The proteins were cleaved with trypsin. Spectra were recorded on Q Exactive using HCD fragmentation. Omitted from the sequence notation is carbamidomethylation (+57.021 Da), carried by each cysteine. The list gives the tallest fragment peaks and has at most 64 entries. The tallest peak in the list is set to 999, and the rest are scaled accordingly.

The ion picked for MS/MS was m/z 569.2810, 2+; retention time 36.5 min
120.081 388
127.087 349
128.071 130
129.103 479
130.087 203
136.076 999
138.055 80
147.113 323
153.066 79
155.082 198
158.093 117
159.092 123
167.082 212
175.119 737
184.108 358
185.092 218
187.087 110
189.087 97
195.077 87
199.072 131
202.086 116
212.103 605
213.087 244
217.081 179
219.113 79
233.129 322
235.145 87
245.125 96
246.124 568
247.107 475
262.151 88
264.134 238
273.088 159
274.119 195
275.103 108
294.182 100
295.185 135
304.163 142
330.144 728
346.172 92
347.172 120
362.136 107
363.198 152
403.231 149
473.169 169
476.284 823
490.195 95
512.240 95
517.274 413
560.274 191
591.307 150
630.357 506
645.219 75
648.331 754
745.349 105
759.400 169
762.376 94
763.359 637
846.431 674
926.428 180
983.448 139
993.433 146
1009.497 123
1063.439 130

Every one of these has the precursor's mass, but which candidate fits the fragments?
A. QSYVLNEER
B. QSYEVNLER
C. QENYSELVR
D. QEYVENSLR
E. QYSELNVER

Candidate E. The counts of b and y ions that match are 5 for A, 5 for B, 2 for C, 2 for D and 8 for E.

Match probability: 0.99
Peak labels: 136.08 (imm(Y)), 158.09 (y1-NH3), 175.12 (y1), 264.13 (a2), 274.12 (b2-H2O), 275.10 (b2-NH3), 304.16 (y2), 362.14 (b3-NH3), 403.23 (y3), 490.20 (b4-H2O), 517.27 (y4), 560.27 (p-H2O++), 630.36 (y5), 759.40 (y6), 846.43 (y7), 1009.50 (y8)